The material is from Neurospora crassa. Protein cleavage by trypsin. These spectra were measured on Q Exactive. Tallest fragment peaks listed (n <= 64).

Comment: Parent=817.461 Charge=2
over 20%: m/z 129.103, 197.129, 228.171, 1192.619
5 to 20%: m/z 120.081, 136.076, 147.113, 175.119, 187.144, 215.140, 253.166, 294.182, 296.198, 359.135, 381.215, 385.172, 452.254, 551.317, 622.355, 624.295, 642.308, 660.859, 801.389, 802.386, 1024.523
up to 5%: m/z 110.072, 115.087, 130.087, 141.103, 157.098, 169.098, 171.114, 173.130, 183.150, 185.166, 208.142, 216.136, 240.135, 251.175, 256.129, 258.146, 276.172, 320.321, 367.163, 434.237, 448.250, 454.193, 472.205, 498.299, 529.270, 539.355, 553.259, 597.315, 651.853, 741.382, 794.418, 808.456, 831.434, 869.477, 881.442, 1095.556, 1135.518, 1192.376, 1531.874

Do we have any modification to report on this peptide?
None to report.

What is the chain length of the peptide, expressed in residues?
The peptide has 16 residues.

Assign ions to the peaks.
147.113  y1 +K
294.182  y2 +F
381.215  y3 +S
452.254  y4 +A
551.317  y5 +V
622.355  y6 +A
808.456  y8 +SV
1024.523  y10 +SE
1095.556  y11 +A
1192.619  y12 +P
660.859  y13²⁺ +K
215.140  b2 +LT
539.355  b5 +VKP
129.103  y1-H2O
130.087  y1-NH3
276.172  y2-H2O
434.237  y4-H2O
651.853  y13-H2O²⁺
197.129  b2-H2O
296.198  b3-H2O
448.250  b9-H2O²⁺
187.144  a2
141.103  PA-CO internal
169.098  PA internal
171.114  VA internal
228.171  VK internal
240.135  SVA-H2O internal
256.129  PAS internal
258.146  SVA internal
385.172  PASE internal
472.205  PASES internal
120.081  Imm-F

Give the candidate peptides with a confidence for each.
1) LTVKPASESVAVASFK: 99%